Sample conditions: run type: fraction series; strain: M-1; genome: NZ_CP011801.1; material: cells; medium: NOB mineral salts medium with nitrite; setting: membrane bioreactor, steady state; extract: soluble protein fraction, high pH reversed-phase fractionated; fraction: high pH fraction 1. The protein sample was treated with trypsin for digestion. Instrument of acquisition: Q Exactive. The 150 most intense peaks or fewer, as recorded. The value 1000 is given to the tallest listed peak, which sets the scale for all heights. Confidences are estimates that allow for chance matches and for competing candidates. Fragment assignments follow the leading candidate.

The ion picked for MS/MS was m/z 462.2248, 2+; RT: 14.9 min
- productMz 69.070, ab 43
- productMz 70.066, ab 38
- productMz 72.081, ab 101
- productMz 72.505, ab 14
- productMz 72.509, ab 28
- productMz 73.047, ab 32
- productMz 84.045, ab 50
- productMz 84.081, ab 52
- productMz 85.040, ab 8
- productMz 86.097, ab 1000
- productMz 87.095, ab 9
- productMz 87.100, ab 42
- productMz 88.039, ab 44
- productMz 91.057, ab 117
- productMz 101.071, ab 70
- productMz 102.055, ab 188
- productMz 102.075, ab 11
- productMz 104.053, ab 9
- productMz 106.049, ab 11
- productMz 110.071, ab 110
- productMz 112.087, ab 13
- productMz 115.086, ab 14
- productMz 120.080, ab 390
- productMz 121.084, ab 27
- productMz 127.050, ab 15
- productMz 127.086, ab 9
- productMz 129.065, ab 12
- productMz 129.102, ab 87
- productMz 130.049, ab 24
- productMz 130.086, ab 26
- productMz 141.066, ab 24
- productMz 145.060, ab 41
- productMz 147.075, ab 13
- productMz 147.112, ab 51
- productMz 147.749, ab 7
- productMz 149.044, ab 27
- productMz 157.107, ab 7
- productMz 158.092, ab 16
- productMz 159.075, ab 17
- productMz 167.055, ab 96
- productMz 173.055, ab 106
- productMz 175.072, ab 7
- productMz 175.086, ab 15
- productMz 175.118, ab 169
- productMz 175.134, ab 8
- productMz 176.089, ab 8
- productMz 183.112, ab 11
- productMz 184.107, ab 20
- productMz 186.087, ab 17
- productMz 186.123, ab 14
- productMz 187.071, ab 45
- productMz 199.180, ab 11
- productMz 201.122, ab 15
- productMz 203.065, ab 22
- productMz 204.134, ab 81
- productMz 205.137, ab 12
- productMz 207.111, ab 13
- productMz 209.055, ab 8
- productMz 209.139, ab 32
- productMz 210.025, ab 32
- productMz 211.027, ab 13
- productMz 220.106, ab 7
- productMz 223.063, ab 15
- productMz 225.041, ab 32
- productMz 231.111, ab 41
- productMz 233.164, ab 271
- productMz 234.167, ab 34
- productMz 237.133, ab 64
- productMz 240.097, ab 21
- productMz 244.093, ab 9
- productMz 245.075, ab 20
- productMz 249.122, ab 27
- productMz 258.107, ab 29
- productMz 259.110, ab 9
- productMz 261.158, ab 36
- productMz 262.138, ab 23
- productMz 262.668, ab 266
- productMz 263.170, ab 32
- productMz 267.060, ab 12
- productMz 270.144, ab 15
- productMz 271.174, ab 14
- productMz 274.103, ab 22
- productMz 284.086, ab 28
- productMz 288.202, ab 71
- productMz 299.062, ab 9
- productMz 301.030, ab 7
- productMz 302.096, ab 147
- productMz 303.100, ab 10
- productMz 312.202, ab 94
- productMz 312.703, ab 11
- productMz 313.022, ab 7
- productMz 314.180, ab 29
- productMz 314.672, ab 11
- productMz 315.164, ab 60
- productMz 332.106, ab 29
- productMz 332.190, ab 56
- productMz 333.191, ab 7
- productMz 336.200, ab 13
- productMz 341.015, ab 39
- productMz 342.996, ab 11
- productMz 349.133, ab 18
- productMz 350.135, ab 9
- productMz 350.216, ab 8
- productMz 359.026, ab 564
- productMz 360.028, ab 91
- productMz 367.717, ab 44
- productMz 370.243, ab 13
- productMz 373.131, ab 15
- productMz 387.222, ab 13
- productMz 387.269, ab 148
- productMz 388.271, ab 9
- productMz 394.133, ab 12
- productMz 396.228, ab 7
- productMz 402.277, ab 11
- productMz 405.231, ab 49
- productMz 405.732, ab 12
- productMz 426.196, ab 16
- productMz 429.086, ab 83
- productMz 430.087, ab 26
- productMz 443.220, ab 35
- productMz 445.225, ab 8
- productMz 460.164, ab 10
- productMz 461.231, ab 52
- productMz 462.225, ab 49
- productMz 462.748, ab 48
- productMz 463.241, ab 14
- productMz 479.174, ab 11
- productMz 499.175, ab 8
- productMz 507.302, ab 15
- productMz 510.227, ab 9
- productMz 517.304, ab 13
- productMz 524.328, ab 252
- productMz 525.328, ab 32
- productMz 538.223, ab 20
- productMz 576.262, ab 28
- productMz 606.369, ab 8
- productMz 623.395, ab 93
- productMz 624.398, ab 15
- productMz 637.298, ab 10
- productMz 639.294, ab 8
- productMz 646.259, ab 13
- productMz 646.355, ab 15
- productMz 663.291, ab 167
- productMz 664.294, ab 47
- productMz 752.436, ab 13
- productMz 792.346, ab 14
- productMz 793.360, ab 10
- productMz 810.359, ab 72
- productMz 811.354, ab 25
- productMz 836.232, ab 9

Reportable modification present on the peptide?
No modifications to list.

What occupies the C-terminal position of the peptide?
Lysine, i.e. K.

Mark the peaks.
86.10 L/I immonium, 120.08 F immonium, 233.16 a_2, 102.06 E immonium, 663.29 y_6, 129.10 y_1-H2O, 204.13 y_2, 810.36 y_7, 101.07 Q immonium, 315.16 y_3-NH3, 332.19 y_3, 84.08 K-NH3 immonium, 147.11 y_1, 84.05 E-H2O immonium, 462.23 precursor^2, 664.29 y_6+i, 88.04 D immonium, 87.10 L/I immonium+i, 261.16 b_2, 443.22 y_4-H2O, 234.17 a_2+i, 314.18 y_3-H2O, 332.11 internal SDE, 576.26 y_5, 121.08 F immonium+i, 130.09 y_1-NH3, 373.13 internal DEQ, 186.12 y_2-H2O, 792.35 y_7-H2O, 646.26 y_6-NH3, 205.14 y_2+i, 479.17 internal FSDE, 102.08 Q immonium+i, 460.16 internal SDEQ, 350.14 internal FSD, 333.19 y_3+i

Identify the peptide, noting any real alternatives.
#1 IFSDEQGK [firm, 99%]
Apparently also in the isolation window: DGEVHVIR (2+, m/z 462.75): 173.06 b_2, 175.12 y_1, 288.20 y_2, 302.10 b_3, 387.27 y_3, 524.33 y_4, 538.22 b_5, 623.40 y_5, 752.44 y_6